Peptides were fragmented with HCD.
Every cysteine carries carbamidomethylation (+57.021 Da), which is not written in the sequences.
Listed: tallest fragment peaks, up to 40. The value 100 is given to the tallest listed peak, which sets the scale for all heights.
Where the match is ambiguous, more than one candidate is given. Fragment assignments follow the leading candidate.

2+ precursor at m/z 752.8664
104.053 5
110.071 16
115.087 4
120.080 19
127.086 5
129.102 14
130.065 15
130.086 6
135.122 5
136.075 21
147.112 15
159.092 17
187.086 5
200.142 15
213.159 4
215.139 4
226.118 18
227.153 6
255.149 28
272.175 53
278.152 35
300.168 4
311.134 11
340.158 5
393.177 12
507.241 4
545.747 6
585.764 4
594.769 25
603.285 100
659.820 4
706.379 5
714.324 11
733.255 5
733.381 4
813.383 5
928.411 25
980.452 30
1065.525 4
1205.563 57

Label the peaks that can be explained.
147.112 -> y1, 278.152 -> y2, 393.177 -> y3, 706.379 -> y6, 980.452 -> y8, 1205.563 -> y10, 603.285 -> y10^2+, 659.820 -> y11^2+, 300.168 -> b2, 129.102 -> y1-H2O, 130.086 -> y1-NH3, 545.747 -> y9-H2O^2+, 594.769 -> y10-NH3^2+, 272.175 -> a2, 213.159 -> internal-LV, 215.139 -> internal-TL, 226.118 -> internal-PQ, 340.158 -> internal-PQN, 714.324 -> internal-PQNCTL, 104.053 -> imm. M, 159.092 -> imm. W

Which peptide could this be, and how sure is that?
WLPQNCTLVDMK, probability 99%

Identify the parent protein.
Bifunctional phosphoribosylaminoimidazole carboxylase/phosphoribosylaminoimidazole succinocarboxamide synthetase (PAICS, P22234), residues 180 to 191.

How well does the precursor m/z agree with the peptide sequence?
The mass error is -2.1 ppm, as the calculated m/z is 752.8680.